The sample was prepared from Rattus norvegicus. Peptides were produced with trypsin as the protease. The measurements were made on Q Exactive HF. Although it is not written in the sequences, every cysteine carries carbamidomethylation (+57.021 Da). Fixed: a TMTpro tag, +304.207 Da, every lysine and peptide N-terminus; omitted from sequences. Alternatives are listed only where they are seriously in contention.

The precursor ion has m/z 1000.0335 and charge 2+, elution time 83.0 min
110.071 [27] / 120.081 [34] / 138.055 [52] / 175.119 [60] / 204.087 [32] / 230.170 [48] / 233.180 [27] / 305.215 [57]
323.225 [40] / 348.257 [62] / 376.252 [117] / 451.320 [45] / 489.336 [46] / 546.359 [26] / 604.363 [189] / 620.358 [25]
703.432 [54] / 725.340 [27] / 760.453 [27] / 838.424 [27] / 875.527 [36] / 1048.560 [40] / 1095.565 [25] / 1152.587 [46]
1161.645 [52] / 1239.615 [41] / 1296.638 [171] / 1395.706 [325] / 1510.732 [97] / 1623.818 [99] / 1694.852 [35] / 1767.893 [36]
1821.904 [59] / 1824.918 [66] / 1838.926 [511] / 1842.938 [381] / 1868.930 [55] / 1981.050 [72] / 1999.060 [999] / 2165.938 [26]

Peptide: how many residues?
A total of 17 residues.

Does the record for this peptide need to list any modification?
None to report.

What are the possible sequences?
ALDVGSGSGILTACFAR
How sure: 0.99

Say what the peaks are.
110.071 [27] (?) / 120.081 [34] (imm. F) / 138.055 [52] (?) / 175.119 [60] (y1) / 204.087 [32] (?) / 230.170 [48] (?) / 233.180 [27] (?) / 305.215 [57] (whole tag)
323.225 [40] (?) / 348.257 [62] (a1) / 376.252 [117] (b1) / 451.320 [45] (?) / 489.336 [46] (b2) / 546.359 [26] (?) / 604.363 [189] (b3) / 620.358 [25] (?)
703.432 [54] (b4) / 725.340 [27] (y6) / 760.453 [27] (b5) / 838.424 [27] (y7) / 875.527 [36] (?) / 1048.560 [40] (b9) / 1095.565 [25] (y10) / 1152.587 [46] (y11)
1161.645 [52] (b10) / 1239.615 [41] (y12) / 1296.638 [171] (y13) / 1395.706 [325] (y14) / 1510.732 [97] (y15) / 1623.818 [99] (y16) / 1694.852 [35] (?) / 1767.893 [36] (?)
1821.904 [59] (?) / 1824.918 [66] (?) / 1838.926 [511] (?) / 1842.938 [381] (?) / 1868.930 [55] (?) / 1981.050 [72] (?) / 1999.060 [999] (parent) / 2165.938 [26] (?)